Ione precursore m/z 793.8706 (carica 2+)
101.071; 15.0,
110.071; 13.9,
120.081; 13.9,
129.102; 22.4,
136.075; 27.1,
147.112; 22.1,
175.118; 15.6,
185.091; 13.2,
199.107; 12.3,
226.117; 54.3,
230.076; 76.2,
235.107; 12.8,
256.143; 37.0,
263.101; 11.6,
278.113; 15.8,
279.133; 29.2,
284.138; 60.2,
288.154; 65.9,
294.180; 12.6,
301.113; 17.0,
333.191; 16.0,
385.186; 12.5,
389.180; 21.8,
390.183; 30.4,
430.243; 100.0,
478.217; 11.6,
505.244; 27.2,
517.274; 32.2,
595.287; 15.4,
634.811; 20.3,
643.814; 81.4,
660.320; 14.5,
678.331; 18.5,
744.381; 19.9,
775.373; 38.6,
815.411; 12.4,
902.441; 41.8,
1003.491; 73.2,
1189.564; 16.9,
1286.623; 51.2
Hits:
1) DGGAPWTSAGHANAFK: almost certain, 99%
Elemental formula: C70H99N21O22 | Precursor mass error: -0.4 ppm | Intensity explained: 56% | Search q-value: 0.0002 | Neutral mass: 1585.727 Da | Cleavage: one end was not made by the enzyme
Peak assignments:
101.071; 15.0 (n/a),
110.071; 13.9 (immonium H),
120.081; 13.9 (immonium F),
129.102; 22.4 (y1-H2O),
136.075; 27.1 (n/a),
147.112; 22.1 (y1),
175.118; 15.6 (n/a),
185.091; 13.2 (n/a),
199.107; 12.3 (n/a),
226.117; 54.3 (int GAP),
230.076; 76.2 (b3),
235.107; 12.8 (n/a),
256.143; 37.0 (int PW-CO),
263.101; 11.6 (n/a),
278.113; 15.8 (n/a),
279.133; 29.2 (n/a),
284.138; 60.2 (int PW),
288.154; 65.9 (n/a),
294.180; 12.6 (y2),
301.113; 17.0 (b4),
333.191; 16.0 (n/a),
385.186; 12.5 (int PWT),
389.180; 21.8 (n/a),
390.183; 30.4 (n/a),
430.243; 100.0 (n/a),
478.217; 11.6 (n/a),
505.244; 27.2 (n/a),
517.274; 32.2 (n/a),
595.287; 15.4 (y11^2+),
634.811; 20.3 (y12-H2O^2+),
643.814; 81.4 (y12^2+),
660.320; 14.5 (n/a),
678.331; 18.5 (n/a),
744.381; 19.9 (y7),
775.373; 38.6 (n/a),
815.411; 12.4 (y8),
902.441; 41.8 (y9),
1003.491; 73.2 (y10),
1189.564; 16.9 (y11),
1286.623; 51.2 (y12)

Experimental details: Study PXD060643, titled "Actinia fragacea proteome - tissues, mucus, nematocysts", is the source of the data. The sample was prepared from Actinia fragacea. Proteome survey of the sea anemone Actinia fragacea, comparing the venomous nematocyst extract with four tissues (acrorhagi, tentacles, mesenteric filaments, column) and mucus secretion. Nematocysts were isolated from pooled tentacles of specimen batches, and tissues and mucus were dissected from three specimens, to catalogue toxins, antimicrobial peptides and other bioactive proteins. Sample details: extract: SDT buffer protein extract, trypsin digest. Proteins were subjected to digestion with trypsin. The instrument used was Q Exactive HF.